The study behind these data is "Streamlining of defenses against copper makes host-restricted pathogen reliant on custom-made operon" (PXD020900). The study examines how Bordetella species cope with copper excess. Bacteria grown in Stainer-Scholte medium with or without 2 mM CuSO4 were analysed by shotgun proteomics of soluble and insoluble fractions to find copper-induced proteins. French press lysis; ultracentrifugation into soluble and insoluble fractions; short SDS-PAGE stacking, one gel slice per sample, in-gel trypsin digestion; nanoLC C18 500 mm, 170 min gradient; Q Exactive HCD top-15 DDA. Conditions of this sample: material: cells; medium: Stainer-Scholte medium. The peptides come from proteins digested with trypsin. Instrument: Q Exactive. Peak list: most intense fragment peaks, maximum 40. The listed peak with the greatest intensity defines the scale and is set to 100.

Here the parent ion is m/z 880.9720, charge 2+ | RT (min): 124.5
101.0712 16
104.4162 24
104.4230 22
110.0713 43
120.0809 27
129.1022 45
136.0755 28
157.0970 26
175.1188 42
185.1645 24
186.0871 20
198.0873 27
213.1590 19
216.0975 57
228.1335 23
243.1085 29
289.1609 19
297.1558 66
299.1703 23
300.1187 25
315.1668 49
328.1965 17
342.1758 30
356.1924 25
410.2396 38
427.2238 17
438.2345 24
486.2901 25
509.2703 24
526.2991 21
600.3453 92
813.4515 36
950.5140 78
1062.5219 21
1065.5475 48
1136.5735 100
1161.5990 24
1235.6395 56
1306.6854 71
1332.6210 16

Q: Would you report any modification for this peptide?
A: None to report.

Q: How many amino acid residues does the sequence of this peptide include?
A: The peptide has 17 residues.

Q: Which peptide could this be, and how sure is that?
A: VGANLAVADHNVPTLNR
Probability correct: 0.99
Other contenders: none in contention

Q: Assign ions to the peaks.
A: 110.0713 (imm(H)), 129.1022 (a2), 157.0970 (b2), 175.1188 (y1), 186.0871 (int(AN)), 228.1335 (b3), 243.1085 (int(GAN)), 289.1609 (y2), 299.1703 (int(ANL)), 342.1758 (b4), 356.1924 (int(GANL)), 438.2345 (b5-NH3), 509.2703 (b6-NH3), 526.2991 (b6), 600.3453 (y5), 813.4515 (y7), 950.5140 (y8), 1062.5219 (b11), 1065.5475 (y9), 1136.5735 (y10), 1161.5990 (b12), 1235.6395 (y11), 1306.6854 (y12)